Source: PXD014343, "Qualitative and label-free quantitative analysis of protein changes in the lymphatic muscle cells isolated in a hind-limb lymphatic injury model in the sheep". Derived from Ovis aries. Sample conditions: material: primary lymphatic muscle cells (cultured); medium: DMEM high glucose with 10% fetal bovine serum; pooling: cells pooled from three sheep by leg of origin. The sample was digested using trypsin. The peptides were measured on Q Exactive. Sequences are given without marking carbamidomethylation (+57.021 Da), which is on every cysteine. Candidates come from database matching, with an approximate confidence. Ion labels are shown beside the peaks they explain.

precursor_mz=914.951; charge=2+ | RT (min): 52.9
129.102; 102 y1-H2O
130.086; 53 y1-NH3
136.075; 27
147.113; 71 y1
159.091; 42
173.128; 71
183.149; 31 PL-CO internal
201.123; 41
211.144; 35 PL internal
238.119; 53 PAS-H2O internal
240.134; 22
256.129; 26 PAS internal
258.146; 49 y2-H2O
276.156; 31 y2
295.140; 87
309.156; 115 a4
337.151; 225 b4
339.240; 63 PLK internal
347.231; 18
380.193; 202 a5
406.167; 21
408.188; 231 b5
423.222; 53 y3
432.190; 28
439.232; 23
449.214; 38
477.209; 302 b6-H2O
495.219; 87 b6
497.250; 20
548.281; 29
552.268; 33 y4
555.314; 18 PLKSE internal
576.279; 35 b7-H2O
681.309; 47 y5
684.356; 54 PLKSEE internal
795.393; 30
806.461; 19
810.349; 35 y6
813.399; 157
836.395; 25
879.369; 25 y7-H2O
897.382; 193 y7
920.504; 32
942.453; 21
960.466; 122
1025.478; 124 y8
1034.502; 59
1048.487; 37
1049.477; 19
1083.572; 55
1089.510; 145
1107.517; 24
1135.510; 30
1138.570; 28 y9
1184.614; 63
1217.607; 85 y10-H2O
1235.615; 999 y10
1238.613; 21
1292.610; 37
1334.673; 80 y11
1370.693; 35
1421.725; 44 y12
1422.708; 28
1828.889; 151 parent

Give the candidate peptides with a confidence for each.
[Gln->pyro-Glu]-QAGPASVPLKSEEEFEK
Reliability: 99%
Lower-ranked matches: none found
Probably co-isolated: TVAGGAWTYNTTSAVTVK (2+, m/z 913.97): 201.123 -> b2; 347.231 -> y3; 806.461 -> y8; 920.504 -> y9; 1083.572 -> y10; 1184.614 -> y11; 1370.693 -> y12